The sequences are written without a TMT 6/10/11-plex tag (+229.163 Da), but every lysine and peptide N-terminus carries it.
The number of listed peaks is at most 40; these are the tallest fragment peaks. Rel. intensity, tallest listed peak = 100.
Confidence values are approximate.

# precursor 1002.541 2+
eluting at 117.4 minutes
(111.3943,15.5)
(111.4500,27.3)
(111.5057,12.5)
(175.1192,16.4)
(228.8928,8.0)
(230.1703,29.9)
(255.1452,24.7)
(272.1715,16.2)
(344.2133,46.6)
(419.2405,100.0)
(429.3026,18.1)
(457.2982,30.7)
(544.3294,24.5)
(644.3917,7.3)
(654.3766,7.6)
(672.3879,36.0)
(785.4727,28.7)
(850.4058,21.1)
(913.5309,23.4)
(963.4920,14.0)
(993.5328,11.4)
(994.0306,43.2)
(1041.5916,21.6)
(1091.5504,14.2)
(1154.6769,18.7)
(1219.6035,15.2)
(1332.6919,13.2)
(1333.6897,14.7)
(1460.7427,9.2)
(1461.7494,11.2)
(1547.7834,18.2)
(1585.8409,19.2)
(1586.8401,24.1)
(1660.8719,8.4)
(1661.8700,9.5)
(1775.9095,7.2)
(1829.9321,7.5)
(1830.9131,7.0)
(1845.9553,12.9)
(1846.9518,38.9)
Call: NLSQLQQISTAGDFPR (almost certain)
Chemical formula: C84[13C]4H143N24[15N]O28 | Theoretical neutral mass: 2003.0639 Da | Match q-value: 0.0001 | Measured neutral mass: 2003.067 Da | Residues whose order the peaks leave open: S9-D13
Assigned peaks: 175.1192 y1, 230.1703 intact tag, 255.1452 y2-NH3, 272.1715 y2, 344.2133 b1, 419.2405 y3, 429.3026 a2, 457.2982 b2, 544.3294 b3, 644.3917 a4, 654.3766 b4-H2O, 672.3879 b4, 785.4727 b5, 850.4058 y8, 913.5309 b6, 963.4920 y9, 993.5328 precursor-H2O^2+, 994.0306 precursor-NH3^2+, 1041.5916 b7, 1091.5504 y10, 1154.6769 b8, 1219.6035 y11, 1332.6919 y12, 1333.6897 y12 isotope, 1460.7427 y13, 1461.7494 y13 isotope, 1547.7834 y14, 1585.8409 b13, 1586.8401 b13 isotope, 1660.8719 y15, 1661.8700 y15 isotope

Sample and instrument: Sample organism: Lacticaseibacillus rhamnosus. Sample details: strain: BS-Pro-8 (KCTC 15876BP); material: bacterial vesicles (extracellular vesicles and cell-derived vesicles, pooled); method: TMT 6-plex, nano-LC C18, Orbitrap Exploris 480; tmt channels: extracellular vesicles and cell-derived vesicles. Digestion of the proteins employed trypsin. Frag. method: HCD.